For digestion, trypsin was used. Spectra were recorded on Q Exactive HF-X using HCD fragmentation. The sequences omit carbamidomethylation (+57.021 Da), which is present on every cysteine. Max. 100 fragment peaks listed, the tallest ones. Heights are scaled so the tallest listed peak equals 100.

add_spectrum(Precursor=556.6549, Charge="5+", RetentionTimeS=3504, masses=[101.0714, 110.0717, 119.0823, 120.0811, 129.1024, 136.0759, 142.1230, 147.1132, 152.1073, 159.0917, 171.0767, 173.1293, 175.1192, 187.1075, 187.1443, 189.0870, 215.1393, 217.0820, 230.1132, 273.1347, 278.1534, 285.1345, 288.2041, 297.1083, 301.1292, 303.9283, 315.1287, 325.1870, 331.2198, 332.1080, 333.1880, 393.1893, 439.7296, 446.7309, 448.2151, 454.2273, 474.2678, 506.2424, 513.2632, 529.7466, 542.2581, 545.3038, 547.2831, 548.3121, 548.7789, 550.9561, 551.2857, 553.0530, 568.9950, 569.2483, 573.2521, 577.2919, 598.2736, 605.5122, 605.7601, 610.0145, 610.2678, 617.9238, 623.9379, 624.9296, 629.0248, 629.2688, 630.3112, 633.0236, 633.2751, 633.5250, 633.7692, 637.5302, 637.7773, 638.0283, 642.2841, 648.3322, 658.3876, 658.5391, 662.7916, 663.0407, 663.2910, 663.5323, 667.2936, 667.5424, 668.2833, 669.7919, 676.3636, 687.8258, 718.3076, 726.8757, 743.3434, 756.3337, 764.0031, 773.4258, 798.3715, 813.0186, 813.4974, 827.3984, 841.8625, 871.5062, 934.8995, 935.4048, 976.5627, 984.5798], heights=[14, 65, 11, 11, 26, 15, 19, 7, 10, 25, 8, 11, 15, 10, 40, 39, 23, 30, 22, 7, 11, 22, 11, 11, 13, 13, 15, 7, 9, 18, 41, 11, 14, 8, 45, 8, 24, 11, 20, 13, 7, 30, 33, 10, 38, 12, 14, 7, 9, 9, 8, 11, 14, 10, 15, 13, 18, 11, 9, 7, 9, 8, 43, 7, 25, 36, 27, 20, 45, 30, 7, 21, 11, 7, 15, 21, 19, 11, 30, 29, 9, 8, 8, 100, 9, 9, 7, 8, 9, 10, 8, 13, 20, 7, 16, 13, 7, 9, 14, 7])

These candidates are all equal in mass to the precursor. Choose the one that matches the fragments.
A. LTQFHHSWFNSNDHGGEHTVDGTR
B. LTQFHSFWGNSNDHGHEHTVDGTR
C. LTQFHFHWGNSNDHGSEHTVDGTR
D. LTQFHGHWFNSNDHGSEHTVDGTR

Answer: C

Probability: 0.99
Marked peaks: 110.0717 [immonium H]; 448.2151 [y4]; 333.1880 [y3]; 187.1443 [a2]; 547.2831 [y5]; 159.0917 [immonium W]; 215.1393 [b2]; 648.3322 [y6]; 841.8625 [y16^2+]; 175.1192 [y1]; 598.2736 [y11^2+]; 101.0714 [immonium Q]; 529.7466 [y10^2+]; 813.0186 [y21^3+]; 120.0811 [immonium F]; 935.4048 [y17^2+ isotope]; 764.0031 [y20^3+]; 718.3076 [y19^3+]; 756.3337 [y14^2+]; 934.8995 [y17^2+]; 553.0530 [precursor-H2O^5+]; 325.1870 [b3-H2O]